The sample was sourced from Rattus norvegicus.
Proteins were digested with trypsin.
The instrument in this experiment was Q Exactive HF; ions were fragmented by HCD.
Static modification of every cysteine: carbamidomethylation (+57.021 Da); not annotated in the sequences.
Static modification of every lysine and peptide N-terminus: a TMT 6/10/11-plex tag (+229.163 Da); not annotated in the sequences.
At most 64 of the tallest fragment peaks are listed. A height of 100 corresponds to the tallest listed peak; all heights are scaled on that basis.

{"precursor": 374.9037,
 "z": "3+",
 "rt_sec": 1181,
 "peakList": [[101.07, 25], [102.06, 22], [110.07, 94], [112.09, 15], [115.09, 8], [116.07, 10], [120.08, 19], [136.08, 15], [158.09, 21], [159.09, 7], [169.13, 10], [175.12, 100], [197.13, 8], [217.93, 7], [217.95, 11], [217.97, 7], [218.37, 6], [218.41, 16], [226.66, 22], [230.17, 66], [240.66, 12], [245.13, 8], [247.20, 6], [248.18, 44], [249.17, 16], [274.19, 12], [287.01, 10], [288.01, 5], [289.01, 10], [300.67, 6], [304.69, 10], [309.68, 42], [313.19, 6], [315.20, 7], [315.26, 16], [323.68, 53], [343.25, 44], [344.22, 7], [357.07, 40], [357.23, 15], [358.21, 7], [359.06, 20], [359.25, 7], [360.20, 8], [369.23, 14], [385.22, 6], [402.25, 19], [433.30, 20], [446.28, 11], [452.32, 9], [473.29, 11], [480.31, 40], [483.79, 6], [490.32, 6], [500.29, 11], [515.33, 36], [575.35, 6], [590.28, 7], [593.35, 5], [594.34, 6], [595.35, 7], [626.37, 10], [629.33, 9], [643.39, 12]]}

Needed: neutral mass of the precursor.
1121.689 Da, from (m/z − 1.00728) × 3.

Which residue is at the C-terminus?
R, arginine.

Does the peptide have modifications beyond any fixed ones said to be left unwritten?
No modification to report.

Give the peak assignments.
{"175.12": "y1 +R", "274.19": "y2 +V", "402.25": "y3 +Q", "515.33": "y4 +L", "643.39": "y5 +Q", "343.25": "b1 +I", "480.31": "b2 +H", "240.66": "b2++", "304.69": "b3++ +Q", "158.09": "y1-NH3", "385.22": "y3-NH3", "626.37": "y5-NH3", "315.26": "a1", "452.32": "a2", "369.23": "p-NH3+++", "101.07": "immonium Q", "110.07": "immonium H", "112.09": "immonium R-NH3", "230.17": "whole tag"}

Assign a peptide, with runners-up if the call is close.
{"IHQLQVR": 0.99}

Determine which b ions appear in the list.
b1, b2 and b3.

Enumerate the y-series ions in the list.
y1, y2, y3, y4 and y5.